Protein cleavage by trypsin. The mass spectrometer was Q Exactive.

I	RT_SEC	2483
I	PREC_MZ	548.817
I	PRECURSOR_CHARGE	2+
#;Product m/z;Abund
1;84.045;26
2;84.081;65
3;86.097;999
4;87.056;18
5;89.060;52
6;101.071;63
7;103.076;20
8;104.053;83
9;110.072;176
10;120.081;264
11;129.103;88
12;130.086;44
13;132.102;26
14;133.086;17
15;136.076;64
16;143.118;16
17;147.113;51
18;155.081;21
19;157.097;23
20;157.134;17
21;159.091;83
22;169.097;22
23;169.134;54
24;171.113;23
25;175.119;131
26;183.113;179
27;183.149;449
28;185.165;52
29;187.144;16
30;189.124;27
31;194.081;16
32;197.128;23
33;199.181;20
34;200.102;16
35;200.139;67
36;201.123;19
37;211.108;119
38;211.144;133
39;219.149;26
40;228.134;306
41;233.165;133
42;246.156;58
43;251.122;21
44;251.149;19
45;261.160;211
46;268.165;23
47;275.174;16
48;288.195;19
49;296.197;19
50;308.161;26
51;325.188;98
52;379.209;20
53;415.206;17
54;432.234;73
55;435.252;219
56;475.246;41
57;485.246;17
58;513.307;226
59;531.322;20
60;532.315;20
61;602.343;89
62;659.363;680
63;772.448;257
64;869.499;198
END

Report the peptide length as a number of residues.
Length: 10 residues.

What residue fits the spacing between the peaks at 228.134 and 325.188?
A difference of 97.054 is observed; it matches proline (P), residue mass 97.053.

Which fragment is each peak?
175.119 (y(1)), 246.156 (y(2)), 432.234 (y(3)), 602.343 (y(5)), 659.363 (y(6)), 772.448 (y(7)), 869.499 (y(8)), 435.252 (y(8)++), 228.134 (b(2)), 325.188 (b(3)), 415.206 (y(3)-NH3), 211.108 (b(2)-NH3), 308.161 (b(3)-NH3), 200.139 (a(2)), 143.118 (internal-LG-CO), 171.113 (internal-LG), 183.149 (internal-PL-CO), 211.144 (internal-PL), 268.165 (internal-PLG), 86.097 (immonium L/I), 87.056 (immonium N), 159.091 (immonium W)

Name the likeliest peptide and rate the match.
  LNPLGGIWAR (99%)

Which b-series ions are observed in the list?
b2 and b3.

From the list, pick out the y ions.
y1, y2, y3, y5, y6, y7 and y8.

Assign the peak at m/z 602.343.
mz=602.343; ion=y(5); description=the last 5 residues (GIWAR), charge 1+

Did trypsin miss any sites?
None present.